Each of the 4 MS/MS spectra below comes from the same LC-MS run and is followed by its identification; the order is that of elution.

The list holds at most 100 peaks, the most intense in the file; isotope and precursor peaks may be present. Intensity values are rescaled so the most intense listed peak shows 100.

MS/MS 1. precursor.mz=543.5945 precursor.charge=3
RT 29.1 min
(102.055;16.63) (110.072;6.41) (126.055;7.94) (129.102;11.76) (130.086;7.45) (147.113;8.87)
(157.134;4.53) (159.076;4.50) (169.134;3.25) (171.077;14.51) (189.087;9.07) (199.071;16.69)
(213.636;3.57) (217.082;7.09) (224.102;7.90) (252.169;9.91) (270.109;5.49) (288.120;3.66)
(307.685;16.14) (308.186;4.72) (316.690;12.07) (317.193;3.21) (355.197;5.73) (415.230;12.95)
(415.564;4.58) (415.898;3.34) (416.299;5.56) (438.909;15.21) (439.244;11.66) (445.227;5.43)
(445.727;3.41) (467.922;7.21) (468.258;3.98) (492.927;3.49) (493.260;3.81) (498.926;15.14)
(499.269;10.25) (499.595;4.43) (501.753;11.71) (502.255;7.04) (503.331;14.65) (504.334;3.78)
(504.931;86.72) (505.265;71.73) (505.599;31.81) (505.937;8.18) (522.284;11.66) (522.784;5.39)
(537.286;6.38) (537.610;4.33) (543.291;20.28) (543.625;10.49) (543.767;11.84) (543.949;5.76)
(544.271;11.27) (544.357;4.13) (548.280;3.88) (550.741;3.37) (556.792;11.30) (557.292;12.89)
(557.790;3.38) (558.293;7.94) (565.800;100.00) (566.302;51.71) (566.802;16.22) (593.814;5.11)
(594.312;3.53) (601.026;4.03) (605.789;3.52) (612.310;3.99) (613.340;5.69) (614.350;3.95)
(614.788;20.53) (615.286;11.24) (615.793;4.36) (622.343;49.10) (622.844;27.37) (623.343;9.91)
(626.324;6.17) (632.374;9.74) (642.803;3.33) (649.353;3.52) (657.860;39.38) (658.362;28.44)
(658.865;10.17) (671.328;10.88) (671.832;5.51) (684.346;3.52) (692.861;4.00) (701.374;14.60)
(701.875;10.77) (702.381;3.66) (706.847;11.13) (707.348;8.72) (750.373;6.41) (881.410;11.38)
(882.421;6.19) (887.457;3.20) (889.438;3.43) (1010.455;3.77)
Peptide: ESALSRAS[Phospho]DESLRK
Reliability: 0.95
Alternative assignments: none in contention
Elemental formula: C62H110N21O28P; Error: +3.1 ppm; Source protein: Sodium-dependent phosphate transporter 2 (Slc20a2, Q80UP8); Protein's organism: Mus musculus
Fragment ions: 565.800 y10-H3PO4++ | 566.302 y10-H3PO4++ 13C | 622.343 y11-H3PO4++ | 657.860 y12-H3PO4++ | 658.362 y12-H3PO4++ 13C | 622.844 y11-H3PO4++ 13C | 614.788 y10++ | 199.071 b2-H2O | 102.055 a1 | 566.802 y10-H3PO4++ 13C2 | 307.685 y5-H2O++ | 503.331 y4 | 701.374 y13-H3PO4++ | 316.690 y5++ | 129.102 y1-H2O | 522.284 y9-H3PO4++ | 615.286 y10++ 13C | 706.847 y12++ | 671.328 y11++ | 701.875 y13-H3PO4++ 13C | 658.865 y12-H3PO4++ 13C2 | 252.169 y4++ | 623.343 y11-H3PO4++ 13C2 | 632.374 y5 | 189.087 a2 | 147.113 y1 | 707.348 y12++ 13C | 130.086 y1-NH3 | 217.082 b2 | 750.373 y13++ | 626.324 b6-H2O | 416.299 y3 | 671.832 y11++ 13C | 270.109 b3-H2O | 522.784 y9-H3PO4++ 13C | 308.186 y5-H2O++ 13C | 159.076 internal SA | 615.793 y10++ 13C2 | 504.334 y4 13C | 702.381 y13-H3PO4++ 13C2 | 288.120 b3 | 605.789 y10-H2O++ | 317.193 y5++ 13C | 887.457 y8-H3PO4

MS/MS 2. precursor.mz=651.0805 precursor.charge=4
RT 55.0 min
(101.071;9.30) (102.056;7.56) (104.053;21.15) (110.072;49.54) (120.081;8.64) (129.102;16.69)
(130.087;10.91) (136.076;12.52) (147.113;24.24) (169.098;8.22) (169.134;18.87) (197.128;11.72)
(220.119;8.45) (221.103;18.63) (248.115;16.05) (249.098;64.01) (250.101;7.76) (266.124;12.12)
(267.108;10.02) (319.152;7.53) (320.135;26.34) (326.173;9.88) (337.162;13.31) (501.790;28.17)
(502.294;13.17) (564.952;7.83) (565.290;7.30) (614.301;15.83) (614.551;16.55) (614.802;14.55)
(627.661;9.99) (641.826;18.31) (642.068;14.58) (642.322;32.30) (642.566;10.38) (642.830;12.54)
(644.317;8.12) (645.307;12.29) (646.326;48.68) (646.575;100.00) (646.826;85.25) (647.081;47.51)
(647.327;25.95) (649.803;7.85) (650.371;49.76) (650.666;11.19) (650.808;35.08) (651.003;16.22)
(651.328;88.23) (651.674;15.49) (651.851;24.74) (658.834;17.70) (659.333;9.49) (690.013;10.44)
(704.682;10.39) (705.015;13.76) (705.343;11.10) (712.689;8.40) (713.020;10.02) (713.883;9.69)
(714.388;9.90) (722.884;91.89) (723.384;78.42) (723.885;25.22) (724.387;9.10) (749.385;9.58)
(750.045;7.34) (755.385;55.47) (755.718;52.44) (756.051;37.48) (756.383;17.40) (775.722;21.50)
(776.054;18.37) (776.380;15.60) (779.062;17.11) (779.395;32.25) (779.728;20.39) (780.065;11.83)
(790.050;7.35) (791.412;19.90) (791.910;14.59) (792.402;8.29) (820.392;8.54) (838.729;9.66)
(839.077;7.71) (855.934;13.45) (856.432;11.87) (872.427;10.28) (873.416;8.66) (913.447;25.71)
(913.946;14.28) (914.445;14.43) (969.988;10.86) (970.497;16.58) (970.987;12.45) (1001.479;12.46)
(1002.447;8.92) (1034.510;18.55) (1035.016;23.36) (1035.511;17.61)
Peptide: QHAPVEIDEHPCIEVRVDRETK as its M+1 isotope
Reliability: 0.99
Alternative assignments: none in contention
Elemental formula: C110H178N34O37S; Source protein: Ankyrin-2 (Ank2, Q8C8R3); Protein's organism: Mus musculus
Fragment ions: 646.575 precursor-NH3++++ | 722.884 y12++ | 646.826 precursor-NH3++++ 13C | 723.384 y12++ 13C | 249.098 b2-NH3 | 755.385 y19+++ | 755.718 y19+++ 13C | 110.072 immonium H | 646.326 precursor-H2O++++ | 647.081 precursor-NH3++++ 13C2 | 756.051 y19+++ 13C2 | 779.395 y20+++ 13C | 501.790 y8++ | 320.135 b3-NH3 | 647.327 precursor-NH3++++ 13C3 | 913.447 y15++ | 723.885 y12++ 13C2 | 147.113 y1 | 1035.016 b18++ 13C | 779.728 y20+++ 13C2 | 791.412 y13++ | 169.134 internal PV-CO | 1034.510 b18++ | 1035.511 b18++ 13C2 | 756.383 y19+++ 13C3 | 779.062 y20+++ | 129.102 y1-H2O | 970.497 y16++ 13C | 248.115 b2-H2O | 791.910 y13++ 13C | 914.445 y15++ 13C2 | 913.946 y15++ 13C | 855.934 y14++ | 337.162 b3 | 502.294 y8++ 13C | 266.124 b2 | 856.432 y14++ 13C | 780.065 y20+++ 13C3 | 197.128 internal PV | 130.087 y1-NH3 | 969.988 y16++ | 872.427 b8-H2O | 267.108 internal EH | 714.388 y12-H2O++ 13C | 326.173 internal PVE | 713.883 y12-H2O++ | 101.071 a1 | 724.387 y12++ 13C3 | 1002.447 b9-NH3 | 873.416 b8-NH3 | 169.098 internal AP | 644.317 b6-H2O | 250.101 b2-NH3 13C | 102.056 immonium E | 319.152 b3-H2O

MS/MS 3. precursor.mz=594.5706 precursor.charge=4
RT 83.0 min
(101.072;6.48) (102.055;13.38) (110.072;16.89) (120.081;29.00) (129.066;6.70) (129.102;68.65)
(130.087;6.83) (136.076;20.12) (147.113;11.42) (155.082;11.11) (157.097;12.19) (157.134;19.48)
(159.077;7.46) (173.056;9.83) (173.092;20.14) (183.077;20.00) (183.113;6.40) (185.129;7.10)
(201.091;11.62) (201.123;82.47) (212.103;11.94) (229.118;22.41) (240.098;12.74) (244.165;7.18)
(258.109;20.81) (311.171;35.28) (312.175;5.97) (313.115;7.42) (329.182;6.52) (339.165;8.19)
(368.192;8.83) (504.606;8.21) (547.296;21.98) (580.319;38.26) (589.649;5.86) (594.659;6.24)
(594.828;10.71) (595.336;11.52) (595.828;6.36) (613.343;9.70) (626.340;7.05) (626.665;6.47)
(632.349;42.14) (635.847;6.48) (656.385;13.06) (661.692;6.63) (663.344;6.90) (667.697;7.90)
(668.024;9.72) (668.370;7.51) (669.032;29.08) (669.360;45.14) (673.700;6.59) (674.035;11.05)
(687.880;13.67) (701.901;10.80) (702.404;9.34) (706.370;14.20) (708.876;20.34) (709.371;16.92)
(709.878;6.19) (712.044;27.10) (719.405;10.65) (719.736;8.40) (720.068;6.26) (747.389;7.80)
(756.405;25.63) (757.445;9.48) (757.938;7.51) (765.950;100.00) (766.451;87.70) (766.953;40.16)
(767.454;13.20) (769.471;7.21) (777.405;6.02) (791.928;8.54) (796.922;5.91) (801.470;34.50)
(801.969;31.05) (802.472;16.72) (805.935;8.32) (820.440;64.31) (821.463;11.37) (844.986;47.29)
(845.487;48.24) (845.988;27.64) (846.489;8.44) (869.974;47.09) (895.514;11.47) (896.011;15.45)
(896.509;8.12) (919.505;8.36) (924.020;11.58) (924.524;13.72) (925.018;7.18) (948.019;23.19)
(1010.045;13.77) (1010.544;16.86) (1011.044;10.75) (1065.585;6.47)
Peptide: EAGVGN[Deamidated]GTSAPVRLPFSGFRVQK
Reliability: 0.95
Alternative assignments: none in contention
Elemental formula: C105H167N31O32; Error: +5.9 ppm; Source protein: m7GpppX diphosphatase (Dcps, Q9DAR7); Protein's organism: Mus musculus
Fragment ions: 765.950 y13++ | 766.451 y13++ 13C | 129.102 y1-H2O | 845.487 y15++ 13C | 844.986 y15++ | 766.953 y13++ 13C2 | 801.470 y14++ | 801.969 y14++ 13C | 120.081 immonium F | 845.988 y15++ 13C2 | 258.109 b3 | 173.092 a2 | 183.077 b2-H2O | 1010.544 y19++ 13C | 802.472 y14++ 13C2 | 896.011 y16++ 13C | 1010.045 y19++ | 924.524 y17++ 13C | 102.055 a1 | 767.454 y13++ 13C3 | 240.098 b3-H2O | 924.020 y17++ | 895.514 y16++ | 147.113 y1 | 821.463 y7 | 674.035 y19+++ 13C | 1011.044 y19++ 13C2 | 757.445 y13-NH3++ | 846.489 y15++ 13C3 | 339.165 b4-H2O | 896.509 y16++ 13C2 | 925.018 y17++ 13C2 | 130.087 y1-NH3 | 673.700 y19+++ | 101.072 immonium Q | 1065.585 y9

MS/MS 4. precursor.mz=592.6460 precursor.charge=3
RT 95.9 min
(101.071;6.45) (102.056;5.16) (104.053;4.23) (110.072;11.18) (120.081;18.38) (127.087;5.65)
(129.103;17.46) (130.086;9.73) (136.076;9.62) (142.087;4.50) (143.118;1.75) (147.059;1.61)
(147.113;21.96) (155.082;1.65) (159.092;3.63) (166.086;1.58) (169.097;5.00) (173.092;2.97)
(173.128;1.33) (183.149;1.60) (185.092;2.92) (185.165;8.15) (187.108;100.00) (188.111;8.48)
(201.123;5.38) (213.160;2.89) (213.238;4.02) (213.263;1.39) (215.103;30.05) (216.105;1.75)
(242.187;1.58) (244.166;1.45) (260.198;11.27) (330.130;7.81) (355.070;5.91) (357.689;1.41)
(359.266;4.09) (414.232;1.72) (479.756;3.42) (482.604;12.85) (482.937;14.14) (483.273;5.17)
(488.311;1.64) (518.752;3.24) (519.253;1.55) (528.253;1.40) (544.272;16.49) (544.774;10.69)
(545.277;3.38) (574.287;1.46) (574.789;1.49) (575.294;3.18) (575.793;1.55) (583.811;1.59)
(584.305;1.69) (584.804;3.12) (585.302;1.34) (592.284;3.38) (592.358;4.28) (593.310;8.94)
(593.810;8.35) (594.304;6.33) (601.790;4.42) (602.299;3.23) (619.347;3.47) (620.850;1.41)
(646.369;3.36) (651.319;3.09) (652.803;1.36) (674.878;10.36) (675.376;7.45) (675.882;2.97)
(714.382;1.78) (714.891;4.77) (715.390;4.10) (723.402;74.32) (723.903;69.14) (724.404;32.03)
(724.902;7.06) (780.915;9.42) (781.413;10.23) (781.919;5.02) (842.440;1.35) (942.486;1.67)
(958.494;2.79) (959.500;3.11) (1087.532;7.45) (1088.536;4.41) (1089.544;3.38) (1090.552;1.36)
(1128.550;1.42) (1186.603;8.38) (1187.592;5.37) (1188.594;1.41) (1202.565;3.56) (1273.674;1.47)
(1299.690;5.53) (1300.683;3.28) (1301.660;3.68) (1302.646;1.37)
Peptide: DVDPGFRQQLMEVLK as its M+1 isotope
Reliability: 0.99
Alternative assignments: none in contention
Elemental formula: C78H127N21O24S; Source protein: Myb-binding protein 1A (Mybbp1a, Q7TPV4); Protein's organism: Mus musculus
Fragment ions: 187.108 a2 | 723.402 y12++ | 723.903 y12++ 13C | 724.404 y12++ 13C2 | 215.103 b2 | 147.113 y1 | 120.081 immonium F | 129.103 y1-H2O | 482.937 y12+++ 13C | 482.604 y12+++ | 260.198 y2 | 674.878 y11++ | 781.413 y13++ 13C | 130.086 y1-NH3 | 780.915 y13++ | 188.111 a2 13C | 185.165 internal VL-CO | 330.130 b3 | 675.376 y11++ 13C | 724.902 y12++ 13C3 | 101.071 immonium Q | 127.087 internal PG-CO | 483.273 y12+++ 13C2 | 102.056 immonium E | 781.919 y13++ 13C2 | 714.891 y12-NH3++ | 104.053 immonium M | 715.390 y12-NH3++ 13C | 359.266 y3 | 619.347 y5 | 646.369 y10++ | 675.882 y11++ 13C2 | 213.160 internal VL | 216.105 b2 13C | 155.082 internal PG | 488.311 y4 | 242.187 y2-H2O

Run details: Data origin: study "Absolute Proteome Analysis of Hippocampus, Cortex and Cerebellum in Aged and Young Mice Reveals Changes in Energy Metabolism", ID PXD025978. Species: Mus musculus. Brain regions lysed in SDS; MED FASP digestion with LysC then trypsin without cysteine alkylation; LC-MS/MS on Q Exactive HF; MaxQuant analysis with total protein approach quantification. Experimental condition: strain: C57BL/10J; extract: SDS lysate, MED FASP LysC and trypsin digest. The digesting enzyme was trypsin. Instrument used: Q Exactive HF. Fragmentation used: HCD.